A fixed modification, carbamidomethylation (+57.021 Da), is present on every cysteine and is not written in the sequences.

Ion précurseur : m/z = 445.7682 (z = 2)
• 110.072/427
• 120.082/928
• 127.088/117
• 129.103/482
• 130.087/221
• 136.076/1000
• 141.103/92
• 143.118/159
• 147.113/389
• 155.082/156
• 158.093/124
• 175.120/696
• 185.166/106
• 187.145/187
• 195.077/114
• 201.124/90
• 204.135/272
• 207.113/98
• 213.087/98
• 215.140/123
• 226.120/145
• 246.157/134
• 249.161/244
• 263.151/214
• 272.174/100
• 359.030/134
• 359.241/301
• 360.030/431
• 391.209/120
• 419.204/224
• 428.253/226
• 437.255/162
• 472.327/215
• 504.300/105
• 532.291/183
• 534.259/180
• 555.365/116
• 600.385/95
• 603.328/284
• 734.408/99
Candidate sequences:
#1 RVM(diox)ALLR - 85%
Modifications: dioxidation on M3 | Monoisotopic mass: 889.5168 Da | Precursor mass error: +5.7 ppm | Intensity explained: 19% | Order taken from the database: R1-M3, A4-L5
Marked peaks: y1+ (175.12), y4+ (472.33), b3+ (419.20), b5+ (603.33), y1-NH3+ (158.09), a3+ (391.21), precursor-NH3++ (437.26)

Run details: The origin of the sample is Homo sapiens. Peptides were produced with trypsin as the protease. Run on Q Exactive, fragmented with HCD.